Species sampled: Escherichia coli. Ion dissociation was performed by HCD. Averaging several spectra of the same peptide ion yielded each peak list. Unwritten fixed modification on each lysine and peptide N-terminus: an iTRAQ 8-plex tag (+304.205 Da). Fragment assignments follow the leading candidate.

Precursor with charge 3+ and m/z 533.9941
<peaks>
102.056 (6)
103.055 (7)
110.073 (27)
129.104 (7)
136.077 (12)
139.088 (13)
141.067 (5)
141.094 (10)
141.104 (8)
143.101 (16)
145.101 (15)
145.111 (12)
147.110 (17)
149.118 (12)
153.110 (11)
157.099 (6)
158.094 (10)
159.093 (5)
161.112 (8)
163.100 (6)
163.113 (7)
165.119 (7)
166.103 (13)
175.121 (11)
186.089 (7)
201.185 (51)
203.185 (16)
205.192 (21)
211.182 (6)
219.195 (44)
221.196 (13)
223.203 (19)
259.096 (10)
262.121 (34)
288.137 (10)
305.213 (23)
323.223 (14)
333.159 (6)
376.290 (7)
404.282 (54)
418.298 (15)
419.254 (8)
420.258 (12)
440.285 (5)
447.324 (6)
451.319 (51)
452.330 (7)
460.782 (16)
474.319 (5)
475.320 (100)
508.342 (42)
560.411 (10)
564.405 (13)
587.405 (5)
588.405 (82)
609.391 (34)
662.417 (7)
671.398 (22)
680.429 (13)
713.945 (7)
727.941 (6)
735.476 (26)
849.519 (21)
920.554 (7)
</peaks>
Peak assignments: y1 (451.319), y2 (508.342), y3 (609.391), y4 (680.429), b1 (404.282), b2 (475.320), b3 (588.405), b4 (735.476), b5 (849.519), b6 (920.554), y4-H2O (662.417), a1 (376.290), a2 (447.324), a3 (560.411), internal NA-CO (158.094), internal NA (186.089), internal FN (262.121), internal FNA (333.159), intact tag (305.213), y1 M+1 (452.330)
Sequences that fit:
- VAIFNAATGK	confident, 99%
Formula: C59[13C]14H122N18[15N]2O19
Explained intensity: 50%
Bond coverage: 9 of 9
Stretches of unproven order: none